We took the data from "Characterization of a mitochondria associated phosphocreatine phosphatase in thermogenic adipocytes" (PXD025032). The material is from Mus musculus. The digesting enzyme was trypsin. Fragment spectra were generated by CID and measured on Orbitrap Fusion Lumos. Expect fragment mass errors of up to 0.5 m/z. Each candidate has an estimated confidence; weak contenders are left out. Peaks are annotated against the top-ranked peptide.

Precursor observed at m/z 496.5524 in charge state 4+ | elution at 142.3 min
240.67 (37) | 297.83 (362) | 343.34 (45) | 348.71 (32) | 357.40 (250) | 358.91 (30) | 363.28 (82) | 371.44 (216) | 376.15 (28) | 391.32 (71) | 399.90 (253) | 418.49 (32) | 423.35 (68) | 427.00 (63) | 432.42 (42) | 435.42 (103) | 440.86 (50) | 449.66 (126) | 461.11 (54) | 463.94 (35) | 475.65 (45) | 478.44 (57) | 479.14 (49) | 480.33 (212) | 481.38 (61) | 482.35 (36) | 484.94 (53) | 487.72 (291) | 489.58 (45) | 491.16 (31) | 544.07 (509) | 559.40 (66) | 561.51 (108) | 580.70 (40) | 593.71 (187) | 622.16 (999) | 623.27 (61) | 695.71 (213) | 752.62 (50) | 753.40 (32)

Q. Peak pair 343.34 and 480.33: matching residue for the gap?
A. Difference 136.99, in line with histidine (H) (residue mass 137.06).

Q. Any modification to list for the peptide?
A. Yes (a TMT 6/10/11-plex tag on the N-terminus and a TMT 6/10/11-plex tag on K10).

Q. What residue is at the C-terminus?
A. R = arginine.

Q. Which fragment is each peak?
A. 297.83 [b3 2+], 343.34 [b1], 363.28 [y7 3+], 371.44 [b4 2+], 399.90 [b5 2+], 449.66 [b6 2+], 480.33 [b2], 481.38 [b2 M+1], 487.72 [y6 2+], 544.07 [y7 2+], 593.71 [y8 2+], 622.16 [y9 2+], 695.71 [y10 2+], 752.62 [y11 2+]

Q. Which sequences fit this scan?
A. (+229.16)-IHNFGVIQEK(+229.16)LAR
Estimated confidence: high, 99%

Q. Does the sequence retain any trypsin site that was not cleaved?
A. The missed-cleavage count is 1, with no cut after K10.

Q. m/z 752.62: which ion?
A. m/z 752.62, ion y11 2+, the last 11 residues (NFGVIQEKLAR), charge 2+.

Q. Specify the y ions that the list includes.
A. y6, y7, y8, y9, y10 and y11.

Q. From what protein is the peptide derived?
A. Very long-chain specific acyl-CoA dehydrogenase, mitochondrial (Acadvl, P50544), residues 374 to 386.